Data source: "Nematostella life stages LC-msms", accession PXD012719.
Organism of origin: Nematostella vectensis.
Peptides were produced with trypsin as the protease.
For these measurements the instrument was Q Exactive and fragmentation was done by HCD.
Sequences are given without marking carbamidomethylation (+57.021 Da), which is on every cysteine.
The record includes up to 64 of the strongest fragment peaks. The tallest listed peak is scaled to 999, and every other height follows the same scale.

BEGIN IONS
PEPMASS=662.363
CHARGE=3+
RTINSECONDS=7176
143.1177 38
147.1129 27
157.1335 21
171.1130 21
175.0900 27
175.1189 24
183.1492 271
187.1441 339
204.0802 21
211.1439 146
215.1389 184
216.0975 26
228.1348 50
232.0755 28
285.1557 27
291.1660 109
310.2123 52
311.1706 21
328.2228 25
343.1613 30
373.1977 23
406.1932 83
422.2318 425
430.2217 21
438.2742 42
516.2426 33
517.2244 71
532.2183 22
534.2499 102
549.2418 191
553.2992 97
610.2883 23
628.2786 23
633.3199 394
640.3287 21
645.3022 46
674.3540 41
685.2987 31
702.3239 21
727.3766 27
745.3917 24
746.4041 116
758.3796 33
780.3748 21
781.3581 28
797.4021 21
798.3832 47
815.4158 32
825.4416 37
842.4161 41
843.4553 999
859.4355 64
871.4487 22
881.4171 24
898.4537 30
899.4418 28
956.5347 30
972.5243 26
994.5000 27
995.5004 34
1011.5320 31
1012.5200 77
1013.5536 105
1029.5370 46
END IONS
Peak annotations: y1 +K at 147.11, y3 +SG at 291.17, y4 +D at 406.19, y5 +Q at 534.25, y6 +V at 633.32, y7 +I at 746.40, y8 +P at 843.46, y8++ at 422.23, y9 +I at 956.53, y10 +G at 1013.55, b2 +TI at 215.14, b3 +I at 328.22, b6 +TNM at 674.35, b7 +A at 745.39, b8 +N at 859.44, b9 +L at 972.52, b10 +G at 1029.54, y5-H2O at 516.24, y5-NH3 at 517.22, y8-H2O at 825.44, b3-H2O at 310.21, b7-H2O at 727.38, b10-H2O at 1011.53, b10-NH3 at 1012.52, a2 at 187.14, internal LG-CO at 143.12, internal LG at 171.11, internal IP-CO at 183.15, internal IP at 211.14, internal TN at 216.10, internal NL at 228.13, internal NLG at 285.16, internal VQD at 343.16, internal PIVQ at 438.27, internal PIVQD at 553.30, internal PIVQDS at 640.33
Ranking:
* TIITNMANLGIPIVQDSGK	secure
Modifications: none | Monoisotopic mass: 1984.0663 Da | Intensity explained: 82% | Backbone bonds with an ion: 14 of 18 | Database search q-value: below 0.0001 | Observed mass: 1984.067 Da